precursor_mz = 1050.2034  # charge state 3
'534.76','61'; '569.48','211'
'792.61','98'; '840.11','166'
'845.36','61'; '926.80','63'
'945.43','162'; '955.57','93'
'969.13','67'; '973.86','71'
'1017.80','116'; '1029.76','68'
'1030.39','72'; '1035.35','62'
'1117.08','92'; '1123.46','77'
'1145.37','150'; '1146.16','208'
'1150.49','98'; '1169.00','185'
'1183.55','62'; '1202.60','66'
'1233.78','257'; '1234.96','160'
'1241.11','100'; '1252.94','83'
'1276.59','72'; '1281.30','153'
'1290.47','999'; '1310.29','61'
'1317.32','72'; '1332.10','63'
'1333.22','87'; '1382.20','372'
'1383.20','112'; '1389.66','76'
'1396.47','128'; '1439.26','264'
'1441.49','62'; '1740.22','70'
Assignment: ALEGDPAYEEKILELM[+15.9949]AAVDEYIPTPVR (prob. 0.90)
Modified residues: oxidation on M16 | Molecular formula: C141H222N32O47S | Explained intensity: 30% | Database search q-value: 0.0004 | Taxon: Trichococcus patagoniensis | Measured neutral mass: 3147.588 Da | Residues whose order the peaks leave open: A1-D5, P6-K11, I12-A17, A18-V19, D20-E21, Y22-I23, P24-R28
Labelled peaks: [(569.48, "y5"), (845.36, "y7"), (973.86, "y17^2+"), (1332.10, "y23^2+"), (945.43, "b17^2+"), (1030.39, "b19^2+"), (1290.47, "b23^2+")]

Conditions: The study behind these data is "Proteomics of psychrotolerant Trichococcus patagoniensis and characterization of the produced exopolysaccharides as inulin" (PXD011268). The material is from Trichococcus patagoniensis. The sample: strain: DSM 18806T; material: cells; treatment: growth at 0 °C; extract: French press lysate, in-gel tryptic digest; fraction: gel slice b. Protease for the digest: trypsin. Instrument and fragmentation method: LTQ Orbitrap, CID. MS2 resolution: low (0.5 m/z tolerance).